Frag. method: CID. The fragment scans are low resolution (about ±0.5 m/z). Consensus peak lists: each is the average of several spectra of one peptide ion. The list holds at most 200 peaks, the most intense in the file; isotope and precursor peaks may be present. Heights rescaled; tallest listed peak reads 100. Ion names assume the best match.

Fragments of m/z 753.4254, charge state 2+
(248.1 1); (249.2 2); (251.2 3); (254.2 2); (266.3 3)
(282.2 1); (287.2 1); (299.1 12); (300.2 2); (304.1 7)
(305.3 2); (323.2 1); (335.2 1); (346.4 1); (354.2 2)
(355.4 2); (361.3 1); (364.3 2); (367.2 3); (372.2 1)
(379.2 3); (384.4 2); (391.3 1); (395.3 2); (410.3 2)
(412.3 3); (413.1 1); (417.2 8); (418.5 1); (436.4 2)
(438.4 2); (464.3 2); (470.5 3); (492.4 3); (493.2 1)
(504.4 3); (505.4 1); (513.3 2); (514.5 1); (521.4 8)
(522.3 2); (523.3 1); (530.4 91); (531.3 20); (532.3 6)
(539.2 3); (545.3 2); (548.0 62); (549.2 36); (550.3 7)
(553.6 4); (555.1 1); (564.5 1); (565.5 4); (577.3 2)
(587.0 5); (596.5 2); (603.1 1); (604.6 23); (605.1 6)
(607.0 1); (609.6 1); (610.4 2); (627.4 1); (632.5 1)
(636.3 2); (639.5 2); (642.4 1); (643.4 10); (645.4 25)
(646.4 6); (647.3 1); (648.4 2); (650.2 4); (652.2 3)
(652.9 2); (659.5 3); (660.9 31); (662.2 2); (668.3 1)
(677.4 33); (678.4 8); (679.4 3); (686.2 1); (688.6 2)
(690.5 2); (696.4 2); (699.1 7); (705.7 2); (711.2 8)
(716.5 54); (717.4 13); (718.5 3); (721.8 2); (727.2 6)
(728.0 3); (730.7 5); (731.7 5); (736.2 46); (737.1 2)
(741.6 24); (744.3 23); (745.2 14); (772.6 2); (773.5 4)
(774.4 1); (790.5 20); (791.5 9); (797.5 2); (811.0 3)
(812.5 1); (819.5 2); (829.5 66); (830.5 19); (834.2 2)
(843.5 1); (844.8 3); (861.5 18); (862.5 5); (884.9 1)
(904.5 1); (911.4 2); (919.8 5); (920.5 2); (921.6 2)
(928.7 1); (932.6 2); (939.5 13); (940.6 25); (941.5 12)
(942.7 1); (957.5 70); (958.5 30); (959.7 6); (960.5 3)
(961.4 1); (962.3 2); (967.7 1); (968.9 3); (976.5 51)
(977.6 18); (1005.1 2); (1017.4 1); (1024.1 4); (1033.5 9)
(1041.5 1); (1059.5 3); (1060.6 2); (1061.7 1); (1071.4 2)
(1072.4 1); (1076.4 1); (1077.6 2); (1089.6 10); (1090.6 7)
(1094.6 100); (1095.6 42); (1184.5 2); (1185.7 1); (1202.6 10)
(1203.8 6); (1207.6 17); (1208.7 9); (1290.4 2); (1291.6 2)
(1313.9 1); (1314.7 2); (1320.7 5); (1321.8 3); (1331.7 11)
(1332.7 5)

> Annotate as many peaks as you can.
304.1 y2, 417.2 y3, 530.4 y4, 645.4 y5, 716.5 y6, 829.5 y7, 957.5 y8, 1094.6 y9, 548.0 y9^2, 1207.6 y10, 604.6 y10^2, 1320.7 y11, 660.9 y11^2, 299.1 b3, 412.3 b4, 677.4 b6, 790.5 b7, 861.5 b8, 976.5 b9, 1089.6 b10, 1202.6 b11, 1331.7 b12, 513.3 y4-NH3, 939.5 y8-H2O, 940.6 y8-NH3, 1077.6 y9-NH3, 773.5 b7-NH3, 521.4 a5, 744.3 p-H2O^2, 413.1 b4+i, 646.4 y5+i, 678.4 b6+i, 717.4 y6+i, 774.4 b7-NH3+i, 791.5 b7+i, 830.5 y7+i, 862.5 b8+i, 941.5 y8-NH3+i, 958.5 y8+i, 977.6 b9+i, 1090.6 b10+i, 1095.6 y9+i, 1208.7 y10+i, 1321.8 y11+i, 1332.7 b12+i

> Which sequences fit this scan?
GQLLHQLADLIER 99%